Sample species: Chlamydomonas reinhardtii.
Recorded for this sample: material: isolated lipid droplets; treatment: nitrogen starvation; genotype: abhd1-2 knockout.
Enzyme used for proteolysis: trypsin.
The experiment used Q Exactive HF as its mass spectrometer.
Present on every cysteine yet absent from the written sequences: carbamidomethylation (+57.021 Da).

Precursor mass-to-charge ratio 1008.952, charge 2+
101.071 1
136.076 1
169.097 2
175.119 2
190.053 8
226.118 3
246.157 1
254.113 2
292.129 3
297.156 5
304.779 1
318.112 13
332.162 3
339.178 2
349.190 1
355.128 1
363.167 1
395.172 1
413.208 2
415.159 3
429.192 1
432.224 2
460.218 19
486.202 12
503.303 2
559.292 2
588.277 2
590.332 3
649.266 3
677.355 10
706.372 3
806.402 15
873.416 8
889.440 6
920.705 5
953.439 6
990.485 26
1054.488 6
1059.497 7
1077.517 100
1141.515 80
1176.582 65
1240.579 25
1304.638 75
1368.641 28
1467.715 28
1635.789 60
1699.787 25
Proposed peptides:
- (ac)-M(ox)QPAYQVSTM(ox)ESSSGLAR | almost certain, 99%
Elemental formula: C82H133N23O32S2; Calculated mass: 2015.8928 Da; Bonds covered: 14 of 17; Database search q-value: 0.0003; Protein's organism: Chlamydomonas reinhardtii; Precursor neutral mass: 2015.889 Da; Residues the ladder does not order: S13-L16
Fragment assignments:
- y11-CH4SO, 1077.517
- y11, 1141.515
- y13-CH4SO, 1304.638
- y12-CH4SO, 1176.582
- y16-CH4SO, 1635.789
- y13, 1368.641
- y14-CH4SO, 1467.715
- y10-CH4SO, 990.485
- y12, 1240.579
- y16, 1699.787
- int QPAY, 460.218
- y8, 806.402
- b2, 318.112
- b4, 486.202
- y7, 677.355
- b1, 190.053
- y9, 953.439
- y9-CH4SO, 889.440
- y10, 1054.488
- int QPA, 297.156
- int PAY, 332.162
- b3, 415.159
- b5, 649.266
- y6, 590.332
- int PAYQV, 559.292
- b2-CH4SO, 254.113
- y1, 175.119
- int AYQ, 363.167
- y2, 246.157
- Imm-Q, 101.071
- Imm-Y, 136.076